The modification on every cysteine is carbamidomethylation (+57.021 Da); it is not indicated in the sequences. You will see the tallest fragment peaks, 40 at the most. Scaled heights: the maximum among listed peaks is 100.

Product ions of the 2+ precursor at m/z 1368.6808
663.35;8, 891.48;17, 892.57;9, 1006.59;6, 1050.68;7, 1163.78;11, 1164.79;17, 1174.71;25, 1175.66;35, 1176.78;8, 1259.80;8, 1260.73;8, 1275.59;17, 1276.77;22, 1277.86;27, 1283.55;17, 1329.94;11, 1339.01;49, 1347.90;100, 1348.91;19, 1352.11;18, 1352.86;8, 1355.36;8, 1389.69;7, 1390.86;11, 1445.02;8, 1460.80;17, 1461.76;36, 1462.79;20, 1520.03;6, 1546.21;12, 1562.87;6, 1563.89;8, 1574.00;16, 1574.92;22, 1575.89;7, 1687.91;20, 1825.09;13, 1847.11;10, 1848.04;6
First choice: [+43.0058]-ELLNTLADHLLANTPADVEEAMGQK (prob. 30%)
Neutral mass: 2735.347 Da
Peaks accounted for: 1347.90 b12, 1461.76 b13, 1174.71 y11, 1276.77 b11, 1462.79 b13 iso1, 1348.91 b12 iso1, 891.48 y8, 1460.80 y14, 1275.59 y12, 1574.00 y15, 1329.94 b12-H2O, 1163.78 b10, 892.57 y8 iso1, 663.35 y6, 1445.02 b13-NH3, 1259.80 b11-NH3, 1050.68 b9, 1389.69 y13, 1562.87 b14, 1006.59 y9

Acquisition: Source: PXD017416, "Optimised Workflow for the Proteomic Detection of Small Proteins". The material is from Bacillus subtilis subsp. subtilis str. 168. Conditions of this sample: strain: 168 trp+; material: cells; extract: Lys-C digest; method: LTQ Orbitrap Elite, CID. Precursors were fragmented using CID. Fragments were measured at unit resolution, so match them within 0.5 m/z.